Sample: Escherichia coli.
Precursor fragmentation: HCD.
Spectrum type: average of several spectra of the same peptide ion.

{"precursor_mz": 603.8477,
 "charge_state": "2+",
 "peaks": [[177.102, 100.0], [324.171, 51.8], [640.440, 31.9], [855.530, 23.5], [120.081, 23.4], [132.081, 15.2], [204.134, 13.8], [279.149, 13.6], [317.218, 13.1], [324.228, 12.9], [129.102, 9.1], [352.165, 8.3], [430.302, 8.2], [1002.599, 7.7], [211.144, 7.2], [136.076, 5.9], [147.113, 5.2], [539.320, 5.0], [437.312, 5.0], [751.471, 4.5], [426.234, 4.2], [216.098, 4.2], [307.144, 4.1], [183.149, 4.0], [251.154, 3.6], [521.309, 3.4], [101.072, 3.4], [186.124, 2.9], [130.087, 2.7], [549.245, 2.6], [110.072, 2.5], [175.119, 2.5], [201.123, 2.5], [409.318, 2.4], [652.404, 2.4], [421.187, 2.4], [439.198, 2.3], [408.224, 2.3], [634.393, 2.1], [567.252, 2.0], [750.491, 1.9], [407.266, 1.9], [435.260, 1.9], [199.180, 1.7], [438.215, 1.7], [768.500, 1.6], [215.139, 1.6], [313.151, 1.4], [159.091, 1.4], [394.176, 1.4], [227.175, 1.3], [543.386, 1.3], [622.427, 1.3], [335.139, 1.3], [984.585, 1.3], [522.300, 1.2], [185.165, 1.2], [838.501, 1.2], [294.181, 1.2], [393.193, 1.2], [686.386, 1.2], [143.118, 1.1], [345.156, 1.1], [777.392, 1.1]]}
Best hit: [+57.0215]-FFSQPLLLGK
Est. probability: 99%
Other contenders: n/a
Modifications: carbamidomethylation on the N-terminus; Chemical formula: C59H91N13O14; Monoisotopic mass: 1205.6808 Da; Explained intensity: 80%; Bonds covered: 9 of 9; Protein: Malate dehydrogenase (mdh, P61889); Residues: 263-272; Species: Escherichia coli
Peak assignments:
147.113: y1
204.134: y2
317.218: y3
430.302: y4
543.386: y5
640.440: y6
768.500: y7
855.530: y8
1002.599: y9
352.165: b2
439.198: b3
567.252: b4
777.392: b6
129.102: y1-H2O
130.087: y1-NH3
186.124: y2-H2O
751.471: y7-NH3
838.501: y8-NH3
984.585: y9-H2O
421.187: b3-H2O
549.245: b4-H2O
177.102: a1
324.171: a2
183.149: int PL-CO
199.180: int LL-CO
211.144: int PL
216.098: int SQ
227.175: int LL
313.151: int SQP
324.228: int PLL
426.234: int SQPL
437.312: int PLLL
101.072: immonium Q
120.081: immonium F